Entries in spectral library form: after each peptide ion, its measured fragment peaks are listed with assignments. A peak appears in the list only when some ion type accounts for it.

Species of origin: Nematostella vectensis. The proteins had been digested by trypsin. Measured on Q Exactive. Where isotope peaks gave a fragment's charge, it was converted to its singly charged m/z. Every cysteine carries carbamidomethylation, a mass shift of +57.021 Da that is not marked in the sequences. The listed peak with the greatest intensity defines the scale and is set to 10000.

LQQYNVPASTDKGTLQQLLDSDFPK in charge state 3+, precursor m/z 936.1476
    225.123=466 "b(2)-NH3"
    226.155=216 "y(2)-H2O"
    242.150=1357 "b(2)"
    244.166=1056 "y(2)"
    257.124=192 "int QQ"
    264.134=202 "int QY-CO"
    278.113=459 "int YN"
    292.129=380 "int QY"
    353.181=228 "b(3)-NH3"
    370.209=950 "b(3)"
    391.234=1017 "y(3)"
    406.171=494 "int QYN"
    472.203=403 "int PASTD"
    505.238=220 "int QYNV"
    506.261=181 "y(4)"
    533.272=199 "b(4)"
    593.294=1044 "y(5)"
    600.297=912 "int PASTDK"
    630.289=375 "b(5)-NH3"
    708.320=667 "y(6)"
    729.360=431 "b(6)-NH3"
    746.382=762 "b(6)"
    821.404=599 "y(7)"
    934.492=424 "y(8)"
    1022.019=881 "y(19)-H2O^2+"
    1062.547=425 "y(9)"
    1080.568=231 "y(20)^2+"
    1190.607=429 "y(10)"
    1303.699=193 "y(11)"
    1404.734=186 "y(12)"
    1461.754=922 "y(13)"
    1892.964=542 "y(17)"
    1963.988=322 "y(18)"
    2061.046=10000 "y(19)"
    2274.161=1200 "y(21)"
    2437.227=1746 "y(22)"
    2548.257=1963 "y(23)-NH3"
    2565.288=1112 "y(23)"
    2675.340=190 "y(24)-H2O"
Confidence in the match: confident, 99%

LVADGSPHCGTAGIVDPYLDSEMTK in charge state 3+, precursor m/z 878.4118
    185.165=3750 "a(2)"
    213.159=1970 "b(2)"
    233.128=515 "int PY-CO"
    235.119=334 "int PH"
    248.160=319 "y(2)"
    261.123=519 "int PY"
    284.197=343 "b(3)"
    376.150=322 "int DPY"
    379.203=387 "y(3)"
    399.220=219 "b(4)"
    489.234=757 "int DPYL"
    508.244=237 "y(4)"
    595.274=1343 "y(5)"
    603.266=378 "b(13)-H2O^2+"
    705.310=282 "int PYLDSE"
    710.302=1370 "y(6)"
    777.381=178 "b(8)"
    823.387=1664 "y(7)"
    986.449=1124 "y(8)"
    1037.473=203 "y(19)-NH3^2+"
    1065.490=308 "y(9)-H2O"
    1083.499=10000 "y(9)"
    1095.480=552 "b(11)"
    1180.513=221 "y(10)-H2O"
    1195.549=271 "a(13)"
    1198.527=3286 "y(10)"
    1211.047=630 "y(23)^2+"
    1223.546=3779 "b(13)"
    1297.598=1603 "y(11)"
    1308.635=845 "a(14)"
    1336.630=1414 "b(14)"
    1435.711=222 "b(15)"
    1467.703=520 "y(13)"
    1550.730=723 "b(16)"
    1856.831=189 "y(17)"
    2090.942=1100 "y(19)"
    2235.001=703 "y(21)"
    2350.023=495 "y(22)"
    2421.065=2046 "y(23)"
Confidence in the match: confident, 99%

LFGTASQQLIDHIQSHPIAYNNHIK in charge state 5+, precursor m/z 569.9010
    211.144=715 "int PI"
    216.098=888 "int SQ"
    233.165=8936 "a(2)"
    260.197=1183 "y(2)"
    261.160=2905 "b(2)"
    625.339=1403 "y(5)"
    768.403=1056 "b(14)-NH3^2+"
    786.075=1644 "y(20)^3+"
    788.405=1044 "y(6)"
    859.443=5176 "y(7)"
    972.526=1030 "y(8)"
    1052.551=719 "y(9)-NH3"
    1069.579=10000 "y(9)"
    1421.720=942 "y(12)"
    1671.870=3037 "y(14)"
    1786.895=4905 "y(15)"
    1899.976=5825 "y(16)"
    2013.064=6416 "y(17)"
    2124.102=7695 "y(18)-NH3"
    2141.133=1342 "y(18)"
    2251.152=2915 "y(19)-H2O"
    2410.214=1003 "y(21)-NH3"
    2427.246=4773 "y(21)"
    2567.309=1466 "y(23)-H2O"
Confidence in the match: confident, 99%

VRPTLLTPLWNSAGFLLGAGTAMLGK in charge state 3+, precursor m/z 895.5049
    204.135=1085 "y(2)"
    211.144=1205 "int PL"
    317.218=1064 "y(3)"
    620.333=777 "y(6)"
    677.363=2698 "y(7)"
    680.447=699 "b(6)"
    748.401=1844 "y(8)"
    781.494=4031 "b(7)"
    805.423=10000 "y(9)"
    827.452=857 "b(15)^2+"
    918.510=5820 "y(10)"
    991.636=1996 "b(9)"
    1031.594=2024 "y(11)"
    1166.622=764 "y(23)^2+"
    1235.680=2947 "y(13)"
    1291.744=750 "b(11)"
    1506.836=1514 "b(14)"
Confidence in the match: confident, 99%